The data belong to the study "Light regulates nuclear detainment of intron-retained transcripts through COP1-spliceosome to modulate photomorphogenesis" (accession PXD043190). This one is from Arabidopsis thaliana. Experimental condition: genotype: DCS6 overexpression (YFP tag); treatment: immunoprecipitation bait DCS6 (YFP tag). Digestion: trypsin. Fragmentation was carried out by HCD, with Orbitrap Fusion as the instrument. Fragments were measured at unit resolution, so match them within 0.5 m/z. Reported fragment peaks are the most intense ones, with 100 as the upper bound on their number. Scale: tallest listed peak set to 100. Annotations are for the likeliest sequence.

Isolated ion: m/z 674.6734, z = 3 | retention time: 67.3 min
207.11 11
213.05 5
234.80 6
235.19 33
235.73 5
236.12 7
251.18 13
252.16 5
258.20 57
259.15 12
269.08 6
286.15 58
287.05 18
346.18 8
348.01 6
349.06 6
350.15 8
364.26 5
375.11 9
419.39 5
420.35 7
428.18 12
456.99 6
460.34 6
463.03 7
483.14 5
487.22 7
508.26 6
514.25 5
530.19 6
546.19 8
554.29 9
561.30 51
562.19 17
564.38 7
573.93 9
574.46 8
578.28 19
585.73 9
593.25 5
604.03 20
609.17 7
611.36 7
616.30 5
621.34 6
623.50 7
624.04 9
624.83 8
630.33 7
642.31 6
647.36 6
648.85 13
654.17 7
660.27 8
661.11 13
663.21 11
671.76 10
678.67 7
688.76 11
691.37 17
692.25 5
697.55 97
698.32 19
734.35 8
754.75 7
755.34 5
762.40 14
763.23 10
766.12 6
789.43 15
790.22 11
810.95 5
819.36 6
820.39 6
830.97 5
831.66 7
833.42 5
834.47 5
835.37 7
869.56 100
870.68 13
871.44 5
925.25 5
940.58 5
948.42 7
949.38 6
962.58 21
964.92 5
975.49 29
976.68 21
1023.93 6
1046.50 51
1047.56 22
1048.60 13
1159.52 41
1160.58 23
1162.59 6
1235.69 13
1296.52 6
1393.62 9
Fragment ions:
375.11  y3 +VTR
561.30  y5 +GE
789.43  y7 +ID
975.49  y8 +W
1046.50  y9 +A
1159.52  y10 +L
648.85  y11 2+ +H
1393.62  y12 +P
697.55  y12 2+
819.36  y14 2+ +ED
286.15  b2 +VW
514.25  b4 +VE
487.22  y4-NH3
611.36  b5-H2O
258.20  a2
835.37  a7
562.19  y5 iso1
976.68  y8 iso1
1160.58  y10 iso1
ID: VWVEDPHLAWIDGEVTR
Match probability: 99%
Not ruled out: n/a
PTMs: none
Chemical formula: C93H136N24O27
Matched intensity: 39%
Cleavages seen: 11 of 16
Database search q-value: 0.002
Observed mass: 2020.998 Da
Order taken from the database: V1-W2, I11-D12, G13-E14, V15-R17